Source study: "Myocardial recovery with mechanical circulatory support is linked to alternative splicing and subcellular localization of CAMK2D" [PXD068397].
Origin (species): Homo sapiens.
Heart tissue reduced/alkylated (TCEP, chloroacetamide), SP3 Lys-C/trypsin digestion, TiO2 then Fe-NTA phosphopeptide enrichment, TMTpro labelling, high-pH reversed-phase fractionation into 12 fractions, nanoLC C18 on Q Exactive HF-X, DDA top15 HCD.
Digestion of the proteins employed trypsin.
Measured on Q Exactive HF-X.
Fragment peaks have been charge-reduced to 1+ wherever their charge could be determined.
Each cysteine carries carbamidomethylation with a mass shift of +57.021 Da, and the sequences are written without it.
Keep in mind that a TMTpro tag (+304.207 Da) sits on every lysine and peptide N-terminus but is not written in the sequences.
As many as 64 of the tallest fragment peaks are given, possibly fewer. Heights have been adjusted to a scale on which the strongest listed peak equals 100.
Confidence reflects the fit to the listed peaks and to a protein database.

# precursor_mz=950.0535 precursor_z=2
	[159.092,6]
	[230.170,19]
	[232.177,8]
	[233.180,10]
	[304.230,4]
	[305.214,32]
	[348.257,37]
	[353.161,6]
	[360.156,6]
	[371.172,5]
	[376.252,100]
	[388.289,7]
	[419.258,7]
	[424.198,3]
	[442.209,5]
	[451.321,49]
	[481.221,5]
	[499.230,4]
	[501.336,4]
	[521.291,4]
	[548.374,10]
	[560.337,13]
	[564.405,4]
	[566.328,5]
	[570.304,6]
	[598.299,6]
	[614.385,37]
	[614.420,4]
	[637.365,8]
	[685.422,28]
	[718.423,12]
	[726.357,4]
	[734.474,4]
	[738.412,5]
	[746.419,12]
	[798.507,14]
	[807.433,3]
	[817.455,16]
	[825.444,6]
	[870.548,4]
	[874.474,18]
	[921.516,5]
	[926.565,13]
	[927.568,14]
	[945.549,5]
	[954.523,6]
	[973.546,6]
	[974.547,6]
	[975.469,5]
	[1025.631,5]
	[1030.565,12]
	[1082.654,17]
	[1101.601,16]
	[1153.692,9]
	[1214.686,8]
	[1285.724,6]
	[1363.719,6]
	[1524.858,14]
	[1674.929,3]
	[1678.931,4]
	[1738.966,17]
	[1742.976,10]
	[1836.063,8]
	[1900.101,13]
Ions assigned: 159.092 is Imm-W, 305.214 is whole tag, 348.257 is a1, 353.161 is internal-PSW-H2O, 371.172 is internal-PSW, 376.252 is b1, 442.209 is internal-PSWA, 451.321 is y1, 499.230 is internal-PSWAG, 560.337 is b3, 598.299 is internal-PSWAGV, 614.385 is y2, 685.422 is y3, 718.423 is a4, 746.419 is b4, 798.507 is y4, 817.455 is b5, 874.474 is b6, 926.565 is y6, 927.568 is y6 M+1, 945.549 is a7, 973.546 is b7, 974.547 is b7 M+1, 1025.631 is y7, 1030.565 is b8, 1082.654 is y8, 1101.601 is b9, 1153.692 is y9, 1214.686 is b10, 1285.724 is b11
Interpretation: APSWAGVGALAYK
Confidence: high
Modifications: only the fixed ones
Theoretical neutral mass: 1898.0911 Da
Error: +0.7 ppm
Share of listed intensity explained: 69%
Cleavages seen: 11 of 12
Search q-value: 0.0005
Taxon: Homo sapiens
Measured neutral mass: 1898.092 Da
Order not shown by the fragments: P2-S3